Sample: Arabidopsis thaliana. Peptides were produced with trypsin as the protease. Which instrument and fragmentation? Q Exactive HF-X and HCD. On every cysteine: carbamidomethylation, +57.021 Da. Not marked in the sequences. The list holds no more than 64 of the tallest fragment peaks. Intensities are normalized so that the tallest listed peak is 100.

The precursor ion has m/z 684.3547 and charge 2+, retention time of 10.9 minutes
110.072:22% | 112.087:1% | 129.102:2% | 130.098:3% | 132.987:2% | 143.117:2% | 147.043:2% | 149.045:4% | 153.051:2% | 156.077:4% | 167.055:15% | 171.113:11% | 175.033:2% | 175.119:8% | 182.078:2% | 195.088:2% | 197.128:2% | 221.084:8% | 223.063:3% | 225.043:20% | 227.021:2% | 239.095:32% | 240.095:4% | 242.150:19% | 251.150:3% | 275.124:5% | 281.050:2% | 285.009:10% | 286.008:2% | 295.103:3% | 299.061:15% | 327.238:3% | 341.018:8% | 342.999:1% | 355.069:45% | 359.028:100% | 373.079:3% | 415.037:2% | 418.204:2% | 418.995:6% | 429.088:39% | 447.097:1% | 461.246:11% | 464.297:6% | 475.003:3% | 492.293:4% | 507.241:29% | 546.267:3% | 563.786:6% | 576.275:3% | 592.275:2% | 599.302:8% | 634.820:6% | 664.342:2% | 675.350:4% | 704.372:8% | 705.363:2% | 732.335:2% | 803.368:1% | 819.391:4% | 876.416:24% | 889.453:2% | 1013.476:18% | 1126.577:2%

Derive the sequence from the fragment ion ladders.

Precursor neutral mass is 1366.695 Da (m/z 684.3547, charge state 2+).

y ions in order from the C-terminus, measured from water plus a proton (19.018):
y1 175.119: +156.101 = R
y? 461.246: +286.127 = an open gap
y? 576.275: +115.029 = D
y? 704.372: +128.097 = K
y? 819.391: +115.019 = D
y? 876.416: +57.025 = G
y? 1013.476: +137.060 = H
Gap from the last y ion to MH+: 354.23 = an open gap

b ions read from the N-terminal end; the starting point is a proton (1.007):
b2 171.113: +170.106 = a gap that fits A + V, or G + L/I (order open)
b3 242.150: +71.037 = A
b5 492.293: +250.143 = a gap that fits H + L/I (order open)
b7 664.342: +172.049 = a gap that fits D + G (order open)

The complement of y 1013.476 lies 113.08 from b 242.150: L/I

The steps fix [170.106 Da]ALHGDKD[286.127 Da]R, where a mass stands for residues that they leave open. L stands for leucine or isoleucine, which have the same mass.

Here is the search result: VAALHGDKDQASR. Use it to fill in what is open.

- VA: calculated 170.106, observed 170.106
- QAS: calculated 286.128, observed 286.127
Whole peptide: calculated 1366.695 Da, measured 1366.695.

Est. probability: 0.99
Ion assignments: 110.07 [H immonium], 112.09 [R-NH3 immonium], 143.12 [a2], 171.11 [b2], 175.12 [y1], 242.15 [b3], 461.25 [y4], 464.30 [a5], 492.29 [b5], 507.24 [y9²⁺], 563.79 [y10²⁺], 576.28 [y5], 599.30 [y11²⁺], 634.82 [y12²⁺], 664.34 [b7], 675.35 [p-H2O²⁺], 704.37 [y6], 819.39 [y7], 876.42 [y8], 889.45 [b9-H2O], 1013.48 [y9]